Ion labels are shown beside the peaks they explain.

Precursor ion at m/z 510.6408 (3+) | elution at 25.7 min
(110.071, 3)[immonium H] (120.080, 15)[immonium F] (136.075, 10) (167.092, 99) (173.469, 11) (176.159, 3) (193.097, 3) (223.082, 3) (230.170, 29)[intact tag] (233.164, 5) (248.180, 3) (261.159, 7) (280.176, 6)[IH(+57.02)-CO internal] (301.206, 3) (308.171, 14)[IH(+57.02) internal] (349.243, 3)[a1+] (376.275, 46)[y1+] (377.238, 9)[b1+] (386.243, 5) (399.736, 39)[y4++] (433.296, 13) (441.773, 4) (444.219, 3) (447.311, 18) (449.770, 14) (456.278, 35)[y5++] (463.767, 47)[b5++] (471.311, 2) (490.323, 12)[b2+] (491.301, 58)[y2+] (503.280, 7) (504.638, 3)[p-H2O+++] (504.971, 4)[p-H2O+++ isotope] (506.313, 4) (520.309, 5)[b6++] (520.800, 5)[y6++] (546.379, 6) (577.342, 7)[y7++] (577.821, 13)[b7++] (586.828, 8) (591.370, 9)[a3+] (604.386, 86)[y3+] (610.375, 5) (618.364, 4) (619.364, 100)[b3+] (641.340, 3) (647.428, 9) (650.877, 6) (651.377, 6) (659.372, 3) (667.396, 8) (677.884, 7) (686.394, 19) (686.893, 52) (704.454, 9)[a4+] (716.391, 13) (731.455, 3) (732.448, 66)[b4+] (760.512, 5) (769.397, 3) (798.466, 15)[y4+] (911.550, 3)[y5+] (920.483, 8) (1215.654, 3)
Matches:
#1 (+229.16)-FIEIH(+57.02)LDK(+229.16), probability 90%
Explained intensity: 62%; Bonds covered: 7 of 7; Precursor neutral mass: 1528.901 Da; Order not fixed by the main ion series: none

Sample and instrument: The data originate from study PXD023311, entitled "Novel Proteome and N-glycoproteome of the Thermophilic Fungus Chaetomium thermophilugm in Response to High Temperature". Taxon: Thermochaetoides thermophila. Sample details: strain: CGMCC 3.17990; material: mycelium; medium: CCM medium; time: 3 days growth; temperature: 30, 50 and 55 °C mixed in one TMT set; fraction: 8. The protease used was trypsin. MS instrument: Q Exactive Plus | fragmentation: HCD.